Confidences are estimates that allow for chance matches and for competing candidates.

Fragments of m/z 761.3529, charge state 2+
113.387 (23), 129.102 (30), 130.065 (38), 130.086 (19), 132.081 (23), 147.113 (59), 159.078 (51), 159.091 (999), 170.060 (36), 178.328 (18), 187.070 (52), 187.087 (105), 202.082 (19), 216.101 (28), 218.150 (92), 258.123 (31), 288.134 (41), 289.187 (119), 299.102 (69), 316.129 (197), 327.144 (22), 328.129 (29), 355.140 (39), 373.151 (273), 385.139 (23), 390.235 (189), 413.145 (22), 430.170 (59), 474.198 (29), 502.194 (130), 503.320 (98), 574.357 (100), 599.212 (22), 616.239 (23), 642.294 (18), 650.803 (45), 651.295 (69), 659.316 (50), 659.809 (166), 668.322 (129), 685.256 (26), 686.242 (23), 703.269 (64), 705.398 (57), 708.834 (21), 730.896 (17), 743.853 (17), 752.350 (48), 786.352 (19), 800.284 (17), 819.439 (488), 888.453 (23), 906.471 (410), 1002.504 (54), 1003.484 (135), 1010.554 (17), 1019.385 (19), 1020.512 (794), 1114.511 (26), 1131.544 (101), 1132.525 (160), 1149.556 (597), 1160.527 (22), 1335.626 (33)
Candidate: DAWENSGGMALTAAK, 99%
Elemental formula: C64H100N18O23S
Theoretical neutral mass: 1520.6929 Da
Precursor mass error: -1.1 ppm
Share of listed intensity explained: 90%
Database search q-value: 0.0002
Precursor neutral mass: 1520.691 Da
Assigned peaks:
129.102: y1-H2O
130.086: y1-NH3
147.113: y1
159.078: a2
159.091: immonium W
187.070: b2
202.082: int. NS
218.150: y2
258.123: int. AW
288.134: int. WE-CO
289.187: y3
316.129: int. WE
355.140: b3-H2O
373.151: b3
390.235: y4
430.170: int. WEN
474.198: a4
502.194: b4
503.320: y5
574.357: y6
599.212: b5-NH3
616.239: b5
659.316: y13-H2O^2
659.809: y13-NH3^2
668.322: y13^2
685.256: b6-H2O
686.242: b6-NH3
703.269: b6
705.398: y7
752.350: p-H2O^2
800.284: b8-NH3
819.439: y9
888.453: y10-H2O
906.471: y10
1002.504: y11-H2O
1003.484: y11-NH3
1019.385: b10
1020.512: y11
1131.544: y12-H2O
1132.525: y12-NH3
1149.556: y12
1335.626: y13

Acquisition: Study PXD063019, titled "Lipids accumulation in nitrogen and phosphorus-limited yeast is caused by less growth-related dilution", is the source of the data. The study's record names Yarrowia lipolytica and Rhodotorula toruloides. Experimental condition: strain: IFO0880; material: cells; method: label-free data-dependent acquisition, Orbitrap Fusion Lumos. The sample was digested using trypsin. Ion dissociation was performed by HCD.